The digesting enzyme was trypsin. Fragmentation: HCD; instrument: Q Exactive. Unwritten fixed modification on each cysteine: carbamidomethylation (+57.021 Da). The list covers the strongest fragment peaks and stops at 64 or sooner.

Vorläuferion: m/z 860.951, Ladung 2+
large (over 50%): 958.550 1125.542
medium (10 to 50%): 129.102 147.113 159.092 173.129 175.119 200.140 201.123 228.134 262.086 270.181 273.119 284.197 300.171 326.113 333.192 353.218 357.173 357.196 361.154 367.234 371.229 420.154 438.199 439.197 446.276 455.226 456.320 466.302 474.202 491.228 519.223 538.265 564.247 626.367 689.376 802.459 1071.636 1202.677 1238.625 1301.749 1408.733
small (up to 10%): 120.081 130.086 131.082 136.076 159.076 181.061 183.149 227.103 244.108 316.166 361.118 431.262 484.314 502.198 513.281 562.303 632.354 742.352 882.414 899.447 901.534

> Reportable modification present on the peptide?
Yes, the following: oxidation on M4.

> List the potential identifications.
SANM[Oxidation]VMLGVIGWLWK
Match probability: 99%

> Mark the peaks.
| m/z | ion |
|---|---|
| 129.102 | y_1-H2O |
| 130.086 | y_1-NH3 |
| 131.082 | a_2 |
| 147.113 | y_1 |
| 159.076 | b_2 |
| 159.092 | imm(W) |
| 270.181 | LGV internal |
| 273.119 | b_3 |
| 316.166 | y_2-NH3 |
| 333.192 | y_2 |
| 361.154 | NM[Oxidation]V internal |
| 420.154 | b_4 |
| 446.276 | y_3 |
| 455.226 | b_5-CH4SO |
| 491.228 | a_5 |
| 502.198 | b_5-NH3 |
| 519.223 | b_5 |
| 632.354 | y_4 |
| 689.376 | y_5 |
| 802.459 | y_6 |
| 901.534 | y_7 |
| 958.550 | y_8 |
| 1071.636 | y_9 |
| 1202.677 | y_10 |
| 1301.749 | y_11 |

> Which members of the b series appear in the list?
b2, b3, b4 and b5.